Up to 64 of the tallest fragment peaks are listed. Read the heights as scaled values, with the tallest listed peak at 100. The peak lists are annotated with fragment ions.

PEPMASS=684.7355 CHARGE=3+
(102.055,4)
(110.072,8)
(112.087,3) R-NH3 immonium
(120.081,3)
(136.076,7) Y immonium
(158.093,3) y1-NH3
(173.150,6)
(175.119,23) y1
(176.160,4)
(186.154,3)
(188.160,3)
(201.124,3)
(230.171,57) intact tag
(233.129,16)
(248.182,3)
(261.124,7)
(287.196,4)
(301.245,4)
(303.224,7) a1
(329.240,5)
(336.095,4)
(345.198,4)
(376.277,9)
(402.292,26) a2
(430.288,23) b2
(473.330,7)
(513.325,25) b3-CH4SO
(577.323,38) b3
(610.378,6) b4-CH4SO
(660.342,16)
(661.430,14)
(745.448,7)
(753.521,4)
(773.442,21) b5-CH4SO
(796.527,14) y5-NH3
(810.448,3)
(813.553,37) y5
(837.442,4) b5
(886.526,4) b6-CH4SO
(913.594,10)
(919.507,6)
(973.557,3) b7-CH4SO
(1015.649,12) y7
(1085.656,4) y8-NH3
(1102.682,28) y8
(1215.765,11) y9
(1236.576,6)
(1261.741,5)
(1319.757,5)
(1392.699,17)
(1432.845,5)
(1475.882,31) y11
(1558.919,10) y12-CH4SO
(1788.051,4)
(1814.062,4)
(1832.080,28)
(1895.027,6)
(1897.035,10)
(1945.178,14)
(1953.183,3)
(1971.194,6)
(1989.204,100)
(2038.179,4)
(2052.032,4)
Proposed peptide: [+229.1629]-TVM[+15.9949]PYISTTPAK[+229.1629]LR, probability 0.98
Mods: a TMT 6/10/11-plex tag on the N-terminus, oxidation on M3 and a TMT 6/10/11-plex tag on K12
Molecular formula: C87[13C]8H160N20[15N]2O25S
Monoisotopic mass: 2051.1855 Da
Mass error: -0.4 ppm
Bond coverage: 7 of 13
Protein match: Integrin beta-1 (ITGB1, P05556)
Protein positions: 191-204
Taxon: Homo sapiens
Observed mass: 2051.185 Da
Residues whose order the peaks leave open: T1-V2, P4-Y5, P10-L13

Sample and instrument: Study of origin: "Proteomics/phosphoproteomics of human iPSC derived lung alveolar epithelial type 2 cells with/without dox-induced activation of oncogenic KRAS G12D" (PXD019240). Sample origin: Homo sapiens. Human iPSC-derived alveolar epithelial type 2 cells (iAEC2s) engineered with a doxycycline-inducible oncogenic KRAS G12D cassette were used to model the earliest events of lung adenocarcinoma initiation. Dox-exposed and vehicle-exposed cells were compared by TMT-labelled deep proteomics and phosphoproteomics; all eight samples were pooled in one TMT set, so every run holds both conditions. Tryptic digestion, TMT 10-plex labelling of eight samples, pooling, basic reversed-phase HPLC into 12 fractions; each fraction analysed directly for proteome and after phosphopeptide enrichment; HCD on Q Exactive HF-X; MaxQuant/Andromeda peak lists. The sample: strain: iPSC line with NKX2-1 GFP and SFTPC tdTomato reporters; material: iPSC-derived alveolar epithelial type 2 cells; genotype: doxycycline-inducible KRAS G12D in AAVS1; extract: whole proteome; tmt mix: doxycycline vs vehicle. Protease: trypsin. The measurements were made on Q Exactive HF-X. Fragment peaks have been charge-reduced to 1+ wherever their charge could be determined.